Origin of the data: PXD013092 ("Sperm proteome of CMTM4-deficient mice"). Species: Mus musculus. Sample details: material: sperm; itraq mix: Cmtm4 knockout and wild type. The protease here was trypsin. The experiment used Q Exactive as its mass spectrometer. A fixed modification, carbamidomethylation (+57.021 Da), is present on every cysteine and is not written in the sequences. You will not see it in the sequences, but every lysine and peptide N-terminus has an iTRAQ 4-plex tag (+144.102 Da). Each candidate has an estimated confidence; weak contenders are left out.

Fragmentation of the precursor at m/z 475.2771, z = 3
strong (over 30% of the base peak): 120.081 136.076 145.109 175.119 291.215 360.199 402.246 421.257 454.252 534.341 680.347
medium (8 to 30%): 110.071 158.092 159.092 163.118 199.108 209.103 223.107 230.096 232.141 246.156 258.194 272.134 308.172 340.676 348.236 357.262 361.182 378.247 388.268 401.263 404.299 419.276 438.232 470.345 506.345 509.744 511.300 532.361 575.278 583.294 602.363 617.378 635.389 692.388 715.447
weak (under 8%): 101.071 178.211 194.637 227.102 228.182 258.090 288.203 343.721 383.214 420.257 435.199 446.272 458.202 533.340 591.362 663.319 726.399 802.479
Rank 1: IYIPLPEAHAR (very high, 99%)
Calculated monoisotopic mass: 1422.8105 Da
Mass error: -0.7 ppm
Protein match: Vacuolar protein sorting-associated protein 4B (Vps4b, P46467)
Species: Mus musculus
Observed mass: 1422.809 Da
Explained peaks: imm. H (110.07) | imm. Y (136.08) | cleaved tag (145.11) | y1-NH3 (158.09) | y1 (175.12) | internal PE-CO (199.11) | internal AH (209.10) | internal PE (227.10) | y2 (246.16) | b1 (258.19) | y6(2+) (340.68) | y3 (383.21) | b2 (421.26) | internal PEAH (435.20) | y4 (454.25) | a3 (506.35) | b3 (534.34) | y5 (583.29) | y6-NH3 (663.32) | y6 (680.35)